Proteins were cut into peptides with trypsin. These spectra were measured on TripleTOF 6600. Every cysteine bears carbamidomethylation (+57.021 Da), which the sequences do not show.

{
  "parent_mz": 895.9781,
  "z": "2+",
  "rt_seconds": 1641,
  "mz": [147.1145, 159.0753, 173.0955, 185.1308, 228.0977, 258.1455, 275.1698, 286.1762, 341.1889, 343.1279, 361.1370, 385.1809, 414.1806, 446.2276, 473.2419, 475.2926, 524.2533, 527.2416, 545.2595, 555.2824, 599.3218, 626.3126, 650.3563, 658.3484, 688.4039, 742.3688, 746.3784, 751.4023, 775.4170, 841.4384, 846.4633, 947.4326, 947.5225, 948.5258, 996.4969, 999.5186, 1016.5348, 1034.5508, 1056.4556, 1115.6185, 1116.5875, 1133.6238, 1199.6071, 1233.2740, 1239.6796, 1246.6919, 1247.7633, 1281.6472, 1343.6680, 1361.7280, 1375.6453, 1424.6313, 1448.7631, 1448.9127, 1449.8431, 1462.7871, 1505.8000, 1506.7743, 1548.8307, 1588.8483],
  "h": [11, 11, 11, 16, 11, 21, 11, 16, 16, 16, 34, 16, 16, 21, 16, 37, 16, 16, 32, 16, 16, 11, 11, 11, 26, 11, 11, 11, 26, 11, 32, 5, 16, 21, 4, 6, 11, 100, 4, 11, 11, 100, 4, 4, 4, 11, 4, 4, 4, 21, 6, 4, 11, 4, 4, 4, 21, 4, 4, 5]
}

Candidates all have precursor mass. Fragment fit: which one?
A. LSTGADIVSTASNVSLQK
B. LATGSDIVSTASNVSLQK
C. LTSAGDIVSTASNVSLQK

The answer is LATGSDIVSTASNVSLQK, option B.

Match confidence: 99%
Matched peaks: y1 = 147.1145 | y2 = 275.1698 | y4 = 475.2926 | y6 = 688.4039 | y7 = 775.4170 | y8 = 846.4633 | y9 = 947.5225 | y10 = 1034.5508 | y11 = 1133.6238 | y12 = 1246.6919 | y13 = 1361.7280 | y14 = 1448.7631 | y15 = 1505.8000 | b2 = 185.1308 | b3 = 286.1762 | b6 = 545.2595 | b7 = 658.3484 | b11 = 1016.5348 | y2-NH3 = 258.1455 | y11-H2O = 1115.6185 | y11-NH3 = 1116.5875 | y16-H2O = 1588.8483 | b6-H2O = 527.2416 | b13-H2O = 1199.6071 | internal TGSD = 361.1370